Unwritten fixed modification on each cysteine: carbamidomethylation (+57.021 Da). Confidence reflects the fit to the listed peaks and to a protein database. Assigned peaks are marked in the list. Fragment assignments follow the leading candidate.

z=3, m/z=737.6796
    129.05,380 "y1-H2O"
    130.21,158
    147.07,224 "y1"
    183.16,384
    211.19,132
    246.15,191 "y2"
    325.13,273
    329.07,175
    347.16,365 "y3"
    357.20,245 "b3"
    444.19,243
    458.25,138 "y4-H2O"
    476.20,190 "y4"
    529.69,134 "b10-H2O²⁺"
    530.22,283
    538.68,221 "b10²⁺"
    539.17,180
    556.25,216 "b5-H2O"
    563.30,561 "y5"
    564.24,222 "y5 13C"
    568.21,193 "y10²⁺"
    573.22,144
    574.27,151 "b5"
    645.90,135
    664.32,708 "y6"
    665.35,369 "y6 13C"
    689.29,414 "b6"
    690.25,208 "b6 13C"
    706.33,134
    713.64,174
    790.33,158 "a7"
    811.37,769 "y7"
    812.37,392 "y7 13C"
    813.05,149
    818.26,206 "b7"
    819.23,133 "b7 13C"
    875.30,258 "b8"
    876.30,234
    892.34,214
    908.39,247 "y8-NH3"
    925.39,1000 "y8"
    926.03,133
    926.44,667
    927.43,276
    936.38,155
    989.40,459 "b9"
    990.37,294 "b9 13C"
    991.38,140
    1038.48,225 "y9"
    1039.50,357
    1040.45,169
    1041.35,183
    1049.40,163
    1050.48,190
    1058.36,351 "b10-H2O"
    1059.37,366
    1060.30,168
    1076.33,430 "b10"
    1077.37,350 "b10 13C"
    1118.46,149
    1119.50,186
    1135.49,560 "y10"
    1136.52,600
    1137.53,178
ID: KVEGCDEGNSPLNFTSETVK
Assignment confidence: near certain
Modified residues: only the fixed ones | Theoretical neutral mass: 2210.0161 Da | Explained intensity: 61% | Bonds covered: 16 of 19 | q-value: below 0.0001 | Taxon: Trichodesmium erythraeum

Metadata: The sample comes from Trichodesmium erythraeum IMS101. Protease for the digest: trypsin. MS used: Orbitrap Fusion. Expect fragment mass errors of up to 0.5 m/z.